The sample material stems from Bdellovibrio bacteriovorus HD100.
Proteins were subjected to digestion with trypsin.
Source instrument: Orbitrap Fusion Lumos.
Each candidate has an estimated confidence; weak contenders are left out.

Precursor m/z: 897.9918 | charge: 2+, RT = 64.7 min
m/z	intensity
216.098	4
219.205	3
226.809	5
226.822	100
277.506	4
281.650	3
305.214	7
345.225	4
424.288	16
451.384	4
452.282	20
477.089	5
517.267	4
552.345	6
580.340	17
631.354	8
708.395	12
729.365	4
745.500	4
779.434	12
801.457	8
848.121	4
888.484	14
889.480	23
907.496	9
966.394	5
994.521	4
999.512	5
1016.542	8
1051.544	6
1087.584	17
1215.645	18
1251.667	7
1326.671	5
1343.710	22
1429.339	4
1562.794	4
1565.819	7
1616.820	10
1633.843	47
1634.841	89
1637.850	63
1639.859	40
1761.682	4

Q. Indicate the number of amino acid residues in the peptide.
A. 14 amino acid residues.

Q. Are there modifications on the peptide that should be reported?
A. Yes, a TMTpro tag on the N-terminus.

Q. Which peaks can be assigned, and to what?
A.
889.480 prec-17^2
1343.710 y13
452.282 b1
1215.645 y12
1087.584 y11
580.340 b2
424.288 a1
888.484 y9
779.434 b4
708.395 b3
907.496 b5
1016.542 y10
801.457 y8
631.354 y6
1251.667 b9
305.214 intact tag
1051.544 b7
552.345 a2
1326.671 y13-17
999.512 y10-17
994.521 b6
345.225 y3

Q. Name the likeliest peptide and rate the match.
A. [TMTpro]-FQQAQSGLSQALGR, 99%

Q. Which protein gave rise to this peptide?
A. Probable lipoprotein (lemA, Q6MNN7), residues 95 to 108.

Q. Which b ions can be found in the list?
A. b1, b2, b3, b4, b5, b6, b7 and b9.